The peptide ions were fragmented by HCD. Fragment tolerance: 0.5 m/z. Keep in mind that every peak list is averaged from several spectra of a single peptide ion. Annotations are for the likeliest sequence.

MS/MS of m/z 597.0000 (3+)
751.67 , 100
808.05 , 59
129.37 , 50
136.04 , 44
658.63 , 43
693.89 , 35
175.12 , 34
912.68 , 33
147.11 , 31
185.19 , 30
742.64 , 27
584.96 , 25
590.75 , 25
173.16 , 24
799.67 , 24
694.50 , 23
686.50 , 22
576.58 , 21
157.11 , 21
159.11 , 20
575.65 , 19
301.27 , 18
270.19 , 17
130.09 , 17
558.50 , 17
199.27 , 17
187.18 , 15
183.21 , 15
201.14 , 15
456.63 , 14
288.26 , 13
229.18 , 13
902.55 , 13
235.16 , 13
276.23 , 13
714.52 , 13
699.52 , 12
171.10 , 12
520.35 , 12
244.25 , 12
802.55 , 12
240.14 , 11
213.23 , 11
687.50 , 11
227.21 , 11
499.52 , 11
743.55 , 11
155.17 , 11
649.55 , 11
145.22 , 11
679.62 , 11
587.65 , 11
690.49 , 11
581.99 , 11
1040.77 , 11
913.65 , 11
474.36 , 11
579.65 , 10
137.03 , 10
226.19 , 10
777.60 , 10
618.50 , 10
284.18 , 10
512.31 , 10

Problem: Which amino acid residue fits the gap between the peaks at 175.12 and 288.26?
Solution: The two peaks differ by 113.14; this matches leucine or isoleucine (L/I), residue mass 113.08.

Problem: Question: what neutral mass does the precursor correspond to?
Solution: 1787.978 Da; that is (m/z − 1.00728) times 3.

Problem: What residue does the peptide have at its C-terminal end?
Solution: Lysine (K).

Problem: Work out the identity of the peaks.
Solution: y1 or a2 (147.11), b2-H2O (157.11), b2 (175.12), y2-H2O (226.19), y2-NH3 (227.21), y2 (244.25), b3-H2O (270.19), b3 (288.26), y3 (301.27), b5 (474.36), y5 (558.50), y10²⁺ (584.96), y11²⁺ (658.63), y6 (686.50), y6 iso1 (687.50), y12²⁺ (693.89), y13²⁺ (751.67), y7 (799.67), y14²⁺ (808.05), y8 (912.68), y8 iso1 (913.65), y9 (1040.77)

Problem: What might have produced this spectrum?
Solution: SSLDAFQQILKKEGPK
How sure: secure, 99%

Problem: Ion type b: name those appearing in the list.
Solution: b2, b3 and b5.

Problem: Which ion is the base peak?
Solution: At m/z 751.67: y13²⁺, corresponding to the last 13 residues (DAFQQILKKEGPK), charge 2+.

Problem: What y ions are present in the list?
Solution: y2, y3, y5, y6, y7, y8, y9, y10, y11, y12, y13 and y14.